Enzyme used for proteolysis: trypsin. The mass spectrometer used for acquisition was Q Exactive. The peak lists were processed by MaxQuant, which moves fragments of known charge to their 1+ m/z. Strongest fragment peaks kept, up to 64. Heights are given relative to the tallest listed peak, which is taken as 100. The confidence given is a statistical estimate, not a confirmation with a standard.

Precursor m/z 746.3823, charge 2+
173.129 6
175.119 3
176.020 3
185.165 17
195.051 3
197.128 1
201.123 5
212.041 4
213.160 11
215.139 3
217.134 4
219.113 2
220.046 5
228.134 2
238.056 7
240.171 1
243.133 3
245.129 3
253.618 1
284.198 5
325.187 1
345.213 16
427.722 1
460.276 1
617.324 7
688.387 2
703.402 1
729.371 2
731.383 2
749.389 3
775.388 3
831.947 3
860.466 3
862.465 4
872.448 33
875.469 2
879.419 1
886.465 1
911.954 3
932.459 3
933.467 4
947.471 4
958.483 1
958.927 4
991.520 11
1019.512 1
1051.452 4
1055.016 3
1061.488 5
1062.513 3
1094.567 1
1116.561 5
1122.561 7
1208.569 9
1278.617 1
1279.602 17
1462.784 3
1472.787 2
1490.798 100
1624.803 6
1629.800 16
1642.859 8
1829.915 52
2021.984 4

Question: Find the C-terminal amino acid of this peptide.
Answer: Lysine (K)

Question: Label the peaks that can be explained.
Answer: {"y11": 1279.60, "a2": 185.17, "y3": 345.21, "b2": 213.16, "y10": 1208.57, "b3": 284.20, "y9": 1061.49, "y8 isotope": 933.47, "y8": 932.46, "y6": 688.39}

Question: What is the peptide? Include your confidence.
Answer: VIAFEEDTEIPTK - firm, 99%

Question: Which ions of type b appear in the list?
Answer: b2 and b3.

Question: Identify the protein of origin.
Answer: FAM124 domain-containing protein (NEMVEDRAFT_v1g244535, A7SDN5), residues 33 to 45.

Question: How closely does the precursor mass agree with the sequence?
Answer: From the calculated m/z, 746.3825, an error of -0.3 ppm follows.